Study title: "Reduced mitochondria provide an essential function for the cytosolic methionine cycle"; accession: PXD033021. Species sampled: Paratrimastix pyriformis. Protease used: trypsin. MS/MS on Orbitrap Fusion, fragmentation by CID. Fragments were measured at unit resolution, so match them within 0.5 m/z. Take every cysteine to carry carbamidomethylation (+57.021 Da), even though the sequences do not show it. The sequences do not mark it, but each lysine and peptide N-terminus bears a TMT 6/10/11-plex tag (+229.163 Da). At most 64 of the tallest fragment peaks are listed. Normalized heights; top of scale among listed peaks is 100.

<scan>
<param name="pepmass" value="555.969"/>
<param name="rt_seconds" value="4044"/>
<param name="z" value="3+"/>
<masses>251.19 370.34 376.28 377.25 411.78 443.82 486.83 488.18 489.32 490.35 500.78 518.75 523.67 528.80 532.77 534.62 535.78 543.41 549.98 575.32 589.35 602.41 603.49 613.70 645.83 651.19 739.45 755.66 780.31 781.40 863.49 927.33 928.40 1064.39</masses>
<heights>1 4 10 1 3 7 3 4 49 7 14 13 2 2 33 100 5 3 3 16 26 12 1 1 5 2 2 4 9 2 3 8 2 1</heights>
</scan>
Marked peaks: [(370.34, "y4^2"), (376.28, "y1"), (377.25, "y1 isotope"), (443.82, "y5^2"), (488.18, "b2"), (489.32, "y2"), (490.35, "y2 isotope"), (523.67, "b6-H2O^2"), (532.77, "b6^2"), (549.98, "prec-H2O^3"), (589.35, "b7^2"), (602.41, "y3"), (603.49, "y3 isotope"), (739.45, "y4"), (780.31, "b4"), (781.40, "b4 isotope"), (927.33, "b5"), (928.40, "b5 isotope"), (1064.39, "b6")]
Likeliest peptide: EEYEM[+15.9949]HILK
P(correct): 99%
Calculated mass: 1664.8849 Da
Matched intensity: 51%
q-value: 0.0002
From protein: Cobalamin synthesis protein P47K (PAPYR_6463, A0ABQ8UME8)
Location: 750-758
Taxon: Paratrimastix pyriformis
Residues the ladder does not order: E1-E2, Y3-E4